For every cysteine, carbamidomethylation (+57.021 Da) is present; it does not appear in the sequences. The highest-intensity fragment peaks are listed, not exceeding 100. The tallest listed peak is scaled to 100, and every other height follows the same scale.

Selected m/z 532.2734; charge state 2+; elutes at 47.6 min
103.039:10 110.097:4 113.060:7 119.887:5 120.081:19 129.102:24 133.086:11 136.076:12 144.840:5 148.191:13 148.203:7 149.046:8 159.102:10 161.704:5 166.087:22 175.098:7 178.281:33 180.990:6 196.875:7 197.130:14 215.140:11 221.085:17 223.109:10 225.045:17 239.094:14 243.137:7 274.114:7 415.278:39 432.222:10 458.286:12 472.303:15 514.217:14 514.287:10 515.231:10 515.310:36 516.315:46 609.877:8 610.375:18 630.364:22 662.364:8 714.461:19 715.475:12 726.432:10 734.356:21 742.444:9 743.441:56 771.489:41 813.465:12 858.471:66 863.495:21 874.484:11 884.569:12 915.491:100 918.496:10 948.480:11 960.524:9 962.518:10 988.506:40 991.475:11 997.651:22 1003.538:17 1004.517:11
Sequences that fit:
1) EAIKGNLDGF [near certain, 99%]
From protein: Synergin gamma (SYNRG, Q9UMZ2)
Location: 170-179
Protein's organism: Homo sapiens
Order not shown by the fragments: E1-I3, K4-G5
Peak assignments: y1+ 166.087 | y2+ 223.109 | z7+ 734.356 | c5+ 516.315 | c6+ 630.364 | c7+ 743.441 | c8+ 858.471 | c9+ 915.491 | c4-H+ 458.286 | c5-H+ 515.310 | F immonium 120.081

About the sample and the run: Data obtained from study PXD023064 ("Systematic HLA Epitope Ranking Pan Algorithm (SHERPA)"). Sample origin: Homo sapiens. Digestion protocol: none (no protease). Spectra from Orbitrap Fusion Lumos, fragmentation method EThcD.